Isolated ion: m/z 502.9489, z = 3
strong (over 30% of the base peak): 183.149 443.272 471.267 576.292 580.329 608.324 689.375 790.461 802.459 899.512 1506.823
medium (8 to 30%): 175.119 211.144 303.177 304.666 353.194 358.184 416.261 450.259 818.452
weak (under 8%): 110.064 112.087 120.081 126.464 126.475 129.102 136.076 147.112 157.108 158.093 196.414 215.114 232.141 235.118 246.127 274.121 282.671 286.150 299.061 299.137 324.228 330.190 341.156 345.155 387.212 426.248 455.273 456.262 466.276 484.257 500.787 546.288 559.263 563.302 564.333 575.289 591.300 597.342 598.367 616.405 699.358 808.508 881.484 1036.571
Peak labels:
imm R-NH3	112.087
y1-H2O+	157.108
y1-NH3+	158.093
y1+	175.119
int. PL-CO	183.149
int. PL	211.144
y2-NH3+	215.114
y2+	232.141
int. HP	235.118
int. IC[Carbamidomethyl]-CO	246.127
int. IC[Carbamidomethyl]	274.121
y3-NH3+	286.150
y3+	303.177
b5++	304.666
int. PLI	324.228
a3+	330.190
b3-NH3+	341.156
b6++	353.194
b3+	358.184
y4+	416.261
a4+	443.272
y8++	450.259
b8++	466.276
b4+	471.267
int. PLIC[Carbamidomethyl]	484.257
b9++	546.288
y5-NH3+	559.263
y5+	576.292
a5+	580.329
b5-NH3+	591.300
int. PLIC[Carbamidomethyl]I	597.342
b5+	608.324
y6+	689.375
y7+	802.459
y8+	899.512
y9+	1036.571
prec+	1506.823
First choice: RSNIHPLIC[Carbamidomethyl]IAGR, 99%
Modified residues: carbamidomethylation on C9
Molecular formula: C64H111N23O17S
Calculated mass: 1505.8249 Da
Mass error: -0.0 ppm
Cleavages seen: 10 of 12
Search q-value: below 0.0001
Source protein: Enoyl reductase (ER) domain-containing protein (SMACR_06438, A0A8S8ZKD0)
Taxon: Sordaria macrospora

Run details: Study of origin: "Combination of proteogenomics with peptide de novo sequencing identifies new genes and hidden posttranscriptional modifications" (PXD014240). Material from Sordaria macrospora was analysed. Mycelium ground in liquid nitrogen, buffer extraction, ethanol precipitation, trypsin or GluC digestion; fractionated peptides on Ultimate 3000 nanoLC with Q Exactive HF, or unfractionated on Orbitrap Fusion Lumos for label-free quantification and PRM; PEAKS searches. The digest was prepared with trypsin.